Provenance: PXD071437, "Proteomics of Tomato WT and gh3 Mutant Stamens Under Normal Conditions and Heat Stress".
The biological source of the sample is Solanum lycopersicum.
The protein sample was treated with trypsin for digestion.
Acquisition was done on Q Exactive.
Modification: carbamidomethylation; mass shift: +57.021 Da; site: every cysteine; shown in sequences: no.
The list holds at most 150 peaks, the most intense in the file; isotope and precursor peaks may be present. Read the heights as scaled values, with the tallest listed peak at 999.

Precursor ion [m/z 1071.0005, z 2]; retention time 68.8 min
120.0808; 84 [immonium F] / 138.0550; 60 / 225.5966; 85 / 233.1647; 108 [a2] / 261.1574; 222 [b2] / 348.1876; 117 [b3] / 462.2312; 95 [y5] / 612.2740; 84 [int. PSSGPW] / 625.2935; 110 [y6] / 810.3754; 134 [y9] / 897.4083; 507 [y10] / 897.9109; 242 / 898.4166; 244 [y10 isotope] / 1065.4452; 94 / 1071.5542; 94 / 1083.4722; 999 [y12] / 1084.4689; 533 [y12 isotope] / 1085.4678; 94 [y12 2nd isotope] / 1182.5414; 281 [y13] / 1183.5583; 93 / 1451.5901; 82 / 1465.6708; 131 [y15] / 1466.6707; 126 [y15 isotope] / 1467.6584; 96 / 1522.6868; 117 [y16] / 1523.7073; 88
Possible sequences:
  LFSPSSGPWVGESGGAYNSGGK, probability 90%
Elemental formula: C95H137N25O32
Error: +0.1 ppm
Cleavages seen: 10 of 21
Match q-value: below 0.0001
Protein: Heparanase-like protein 2 (A0A3Q7H8D5)
Residues: 306-327
Protein's organism: Solanum lycopersicum
Measured neutral mass: 2139.986 Da